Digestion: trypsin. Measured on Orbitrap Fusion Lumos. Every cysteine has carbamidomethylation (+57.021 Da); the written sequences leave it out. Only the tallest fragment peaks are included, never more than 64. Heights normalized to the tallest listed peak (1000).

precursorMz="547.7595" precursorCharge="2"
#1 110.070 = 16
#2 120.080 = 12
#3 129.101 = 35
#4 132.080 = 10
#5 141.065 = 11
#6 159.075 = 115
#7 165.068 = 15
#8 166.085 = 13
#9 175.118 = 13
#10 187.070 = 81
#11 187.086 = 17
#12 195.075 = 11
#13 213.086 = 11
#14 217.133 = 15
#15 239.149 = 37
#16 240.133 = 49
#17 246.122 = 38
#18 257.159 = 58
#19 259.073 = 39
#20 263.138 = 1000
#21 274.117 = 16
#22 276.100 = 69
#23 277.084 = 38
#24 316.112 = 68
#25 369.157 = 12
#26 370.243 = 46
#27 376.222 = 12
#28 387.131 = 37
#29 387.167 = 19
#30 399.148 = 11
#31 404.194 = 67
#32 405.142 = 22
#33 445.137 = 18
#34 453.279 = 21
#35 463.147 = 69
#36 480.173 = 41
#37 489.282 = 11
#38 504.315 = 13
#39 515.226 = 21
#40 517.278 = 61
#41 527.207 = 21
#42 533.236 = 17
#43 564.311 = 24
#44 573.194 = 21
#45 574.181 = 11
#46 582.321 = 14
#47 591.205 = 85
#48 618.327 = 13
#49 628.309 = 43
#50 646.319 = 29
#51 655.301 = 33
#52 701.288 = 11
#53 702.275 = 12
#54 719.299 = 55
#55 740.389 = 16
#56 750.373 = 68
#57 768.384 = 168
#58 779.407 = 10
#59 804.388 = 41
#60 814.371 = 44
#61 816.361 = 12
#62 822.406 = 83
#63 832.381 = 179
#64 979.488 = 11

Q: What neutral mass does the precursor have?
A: 1093.504 Da, i.e. (m/z − 1.00728) × 2.

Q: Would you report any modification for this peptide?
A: Yes. Present: oxidation on M4.

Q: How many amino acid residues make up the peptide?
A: 9 residues.

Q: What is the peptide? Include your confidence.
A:
- DAEM(ox)QKIPF [99%]

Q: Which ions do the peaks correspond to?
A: y2 at 263.138, b7 at 832.381, b7-CH4SO at 768.384, a2 at 159.075, b5 at 591.205, b2 at 187.070, internal M(ox)Q at 276.100, b4 at 463.147, b3 at 316.112, internal M(ox)QK at 404.194, internal M(ox)QKI at 517.278, internal QK at 257.159, b6 at 719.299, internal QKI at 370.243, b7-H2O at 814.371, a7 at 804.388, internal EM(ox)-H2O at 259.073, internal EM(ox) at 277.084, internal EM(ox)Q-H2O at 387.131, b6-CH4SO at 655.301, internal EM(ox)Q at 405.142, b5-H2O at 573.194, b5-CH4SO at 527.207, b4-H2O at 445.137, internal EM(ox)QK at 533.236, y4 at 504.315, y1 at 166.085, b6-NH3 at 702.275, immonium F at 120.080, y3 at 376.222, b5-NH3 at 574.181, b6-H2O at 701.288, y8 at 979.488, b4-CH4SO at 399.148, y6 at 779.407

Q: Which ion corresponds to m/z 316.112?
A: It is b3 at m/z 316.112: the first 3 residues (DAE), charge 1+.